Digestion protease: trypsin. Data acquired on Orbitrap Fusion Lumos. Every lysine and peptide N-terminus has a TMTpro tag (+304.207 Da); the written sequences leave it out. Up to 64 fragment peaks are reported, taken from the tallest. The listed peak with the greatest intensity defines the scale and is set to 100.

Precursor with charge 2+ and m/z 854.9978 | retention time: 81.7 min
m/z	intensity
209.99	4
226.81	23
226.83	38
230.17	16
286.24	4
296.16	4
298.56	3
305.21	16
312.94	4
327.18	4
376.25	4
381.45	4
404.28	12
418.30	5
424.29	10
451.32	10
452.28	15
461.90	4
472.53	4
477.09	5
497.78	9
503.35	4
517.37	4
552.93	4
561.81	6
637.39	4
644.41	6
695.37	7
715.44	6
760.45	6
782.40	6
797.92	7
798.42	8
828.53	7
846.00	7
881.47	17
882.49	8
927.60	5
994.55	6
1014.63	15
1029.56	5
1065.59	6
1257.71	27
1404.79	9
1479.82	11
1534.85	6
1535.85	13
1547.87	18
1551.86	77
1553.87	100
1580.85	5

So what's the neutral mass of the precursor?
1707.981 Da, obtained as 2 × (m/z − 1.00728).

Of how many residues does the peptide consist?
It contains 14 residues.

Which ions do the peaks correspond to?
m/z 644.41: y6
m/z 715.44: y7
m/z 828.53: y8
m/z 927.60: y9
m/z 1014.63: y10
m/z 1257.71: y13
m/z 452.28: b1
m/z 695.37: b4
m/z 782.40: b5
m/z 881.47: b6
m/z 994.55: b7
m/z 1065.59: b8
m/z 1534.85: b13
m/z 424.29: a1
m/z 846.00: precursor-H2O^2
m/z 305.21: cleaved tag

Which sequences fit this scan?
FGGESVLAGSIIVR [firm]

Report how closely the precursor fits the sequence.
Calculated m/z: 854.9995; error: -2.0 ppm.

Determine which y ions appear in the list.
y6, y7, y8, y9, y10 and y13.

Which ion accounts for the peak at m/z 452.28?
The identity of the m/z 452.28 peak is b1: the first residue (F), charge 1+.

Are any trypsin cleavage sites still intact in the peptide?
There are none.